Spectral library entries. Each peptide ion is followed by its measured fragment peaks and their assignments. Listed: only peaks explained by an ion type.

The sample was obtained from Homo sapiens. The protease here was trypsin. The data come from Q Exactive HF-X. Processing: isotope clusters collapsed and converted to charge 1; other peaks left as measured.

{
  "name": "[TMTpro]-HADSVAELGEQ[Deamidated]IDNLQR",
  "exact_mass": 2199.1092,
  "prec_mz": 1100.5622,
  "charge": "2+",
  "mz_values": [110.07, 158.09, 175.12, 286.15, 303.18, 305.21, 343.16, 399.24, 414.28, 416.26, 429.20, 442.27, 485.32, 513.28, 513.31, 530.30, 628.34, 645.33, 687.38, 697.36, 715.37, 758.42, 786.44, 796.43, 814.44, 885.48, 887.46, 1014.52, 1073.52, 1127.60, 1184.62, 1186.61, 1313.67, 1315.65, 1386.69, 1442.71, 1485.76, 1572.79, 1687.82, 1758.85],
  "intensity_values": [5.3, 2.7, 30.6, 7.1, 4.4, 19.6, 2.9, 2.6, 23.9, 6.5, 2.6, 51.1, 4.7, 9.2, 15.9, 100.0, 44.1, 9.7, 3.4, 7.8, 16.6, 13.6, 9.0, 6.1, 16.7, 15.7, 14.6, 29.5, 22.1, 12.7, 3.6, 27.9, 7.4, 13.5, 30.2, 3.5, 9.2, 71.7, 18.4, 34.0],
  "label": ["immonium H", "y1-NH3", "y1", "y2-NH3", "y2", "cleaved tag", "int. IDN", "y3-NH3", "a1", "y3", "int. ELGE", "b1", "a2", "y4-NH3", "b2", "y4", "b3", "y5", "a4", "b4-H2O", "b4", "y6", "a5", "b5-H2O", "b5", "b6", "y7", "b7", "y9", "b8", "b9", "y10", "b10", "y11", "y12", "b11", "y13", "y14", "y15", "y16"]
}
Match confidence: secure, 99%